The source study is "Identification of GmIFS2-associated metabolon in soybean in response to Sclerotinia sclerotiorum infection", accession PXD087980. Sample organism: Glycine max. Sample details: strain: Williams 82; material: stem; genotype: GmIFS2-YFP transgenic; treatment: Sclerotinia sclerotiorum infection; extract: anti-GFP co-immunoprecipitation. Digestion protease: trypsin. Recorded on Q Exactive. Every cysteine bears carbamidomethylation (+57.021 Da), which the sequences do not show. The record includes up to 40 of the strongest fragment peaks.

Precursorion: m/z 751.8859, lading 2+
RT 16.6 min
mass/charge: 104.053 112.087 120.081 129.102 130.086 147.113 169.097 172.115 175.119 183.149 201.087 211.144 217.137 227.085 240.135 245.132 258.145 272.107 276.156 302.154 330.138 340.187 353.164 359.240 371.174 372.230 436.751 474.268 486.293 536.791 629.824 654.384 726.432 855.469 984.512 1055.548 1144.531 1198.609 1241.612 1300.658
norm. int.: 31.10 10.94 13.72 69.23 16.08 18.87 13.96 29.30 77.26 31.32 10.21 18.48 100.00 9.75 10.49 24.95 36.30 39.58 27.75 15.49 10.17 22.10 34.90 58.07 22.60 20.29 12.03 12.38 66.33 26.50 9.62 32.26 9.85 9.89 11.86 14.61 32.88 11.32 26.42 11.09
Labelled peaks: {"175.119": "y1 +R", "359.240": "y3 +IA", "474.268": "y4 +D", "372.230": "y6^2 +IR", "436.751": "y7^2 +E", "536.791": "y9^2 +AE", "629.824": "y11^2 +GE", "245.132": "b2 +ML", "302.154": "b3 +G", "1144.531": "b10", "726.432": "y6-17", "855.469": "y7-17", "984.512": "y8-17", "1055.548": "y9-17", "1241.612": "y11-17", "217.137": "a2", "201.087": "internal-EA", "104.053": "Imm-M", "112.087": "Imm-R-17"}
Suggested sequence: MLGEAEEIRDIAR
Match confidence: 0.99
Mods: none
Elemental formula: C62H107N19O22S
Bonds covered: 8 of 12
Precursor neutral mass: 1501.757 Da
Termini: one end was not made by the enzyme
Residues whose order the peaks leave open: M1-L2, A5-E6, I8-R9, I11-A12